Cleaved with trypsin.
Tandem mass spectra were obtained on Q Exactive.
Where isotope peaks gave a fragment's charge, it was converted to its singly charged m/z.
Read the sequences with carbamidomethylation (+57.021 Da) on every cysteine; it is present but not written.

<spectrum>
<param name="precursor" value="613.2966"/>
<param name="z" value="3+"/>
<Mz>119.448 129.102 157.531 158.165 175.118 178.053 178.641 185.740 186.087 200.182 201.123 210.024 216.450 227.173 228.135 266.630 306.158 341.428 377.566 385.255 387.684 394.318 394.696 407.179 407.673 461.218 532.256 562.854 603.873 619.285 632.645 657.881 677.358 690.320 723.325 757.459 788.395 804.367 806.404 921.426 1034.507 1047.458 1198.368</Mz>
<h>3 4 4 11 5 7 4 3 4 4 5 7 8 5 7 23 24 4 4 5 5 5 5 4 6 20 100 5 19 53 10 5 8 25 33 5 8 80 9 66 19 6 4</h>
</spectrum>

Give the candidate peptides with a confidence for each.
TPHDILEDINASPEMR
ID confidence: near certain, 99%
Lower-ranked matches: none found

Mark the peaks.
175.12 (y_1 +R) | 306.16 (y_2 +M) | 532.26 (y_4 +PE) | 266.63 (y_4++) | 619.29 (y_5 +S) | 690.32 (y_6 +A) | 804.37 (y_7 +N) | 677.36 (b_6) | 806.40 (b_7 +E) | 921.43 (b_8 +D) | 461.22 (b_8++) | 1034.51 (b_9 +I) | 788.40 (b_7-H2O) | 394.70 (b_7-H2O++) | 186.09 (internal NA) | 227.17 (internal IL) | 228.14 (internal IN)